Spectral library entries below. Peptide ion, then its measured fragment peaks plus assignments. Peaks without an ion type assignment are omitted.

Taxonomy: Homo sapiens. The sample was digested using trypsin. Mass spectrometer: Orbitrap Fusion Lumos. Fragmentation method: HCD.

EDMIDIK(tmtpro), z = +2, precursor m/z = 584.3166
201.123/0.057 [int(ID-CO)]
217.082/0.083 [a2]
227.066/0.466 [b2-H2O]
229.118/0.043 [int(ID)]
245.077/0.533 [b2]
305.214/0.053 [whole tag]
358.106/0.159 [b3-H2O]
360.158/0.107 [int(DMI)]
376.117/0.233 [b3]
451.320/0.917 [y1]
471.190/0.036 [b4-H2O]
475.185/0.020 [int(DMID)]
564.404/0.522 [y2]
604.227/0.028 [b5]
661.420/0.043 [y3-H2O]
679.431/1.000 [y3]
792.514/0.215 [y4]
923.554/0.025 [y5]
Reliability: very high, 99%

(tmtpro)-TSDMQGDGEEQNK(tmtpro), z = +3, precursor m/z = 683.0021
159.076/0.041 [int(GE-CO)]
173.056/0.040 [int(GD)]
187.071/0.109 [int(GE)]
301.114/0.045 [int(QGD)]
305.214/0.180 [whole tag]
406.262/0.101 [b1]
451.320/0.461 [y1]
493.294/0.054 [b2]
548.337/0.076 [y2-NH3]
565.363/0.584 [y2]
608.321/1.000 [b3]
676.395/0.186 [y3-NH3]
693.421/0.212 [y3]
711.367/0.064 [a4]
739.362/0.459 [b4]
804.453/0.070 [y4-H2O]
805.442/0.050 [y4-NH3]
822.464/0.144 [y4]
839.425/0.083 [a5]
867.420/0.334 [b5]
924.441/0.091 [b6]
1039.468/0.185 [b7]
1096.489/0.081 [b8]
1225.532/0.085 [b9]
Reliability: very high, 99%

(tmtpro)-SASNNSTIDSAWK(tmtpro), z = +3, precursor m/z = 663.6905
159.091/0.203 [Imm-W]
305.214/0.107 [whole tag]
310.690/0.094 [y2-NH3 2+]
392.246/0.125 [b1]
451.320/0.938 [y1]
463.283/0.301 [b2]
532.305/0.061 [b3-H2O]
550.315/0.248 [b3]
637.399/1.000 [y2]
708.436/0.194 [y3]
778.401/0.254 [b5]
795.467/0.179 [y4]
847.423/0.127 [b6-H2O]
865.432/0.191 [b6]
910.495/0.250 [y5]
938.484/0.055 [a7]
948.470/0.363 [b7-H2O]
966.480/0.256 [b7]
Reliability: very high, 99%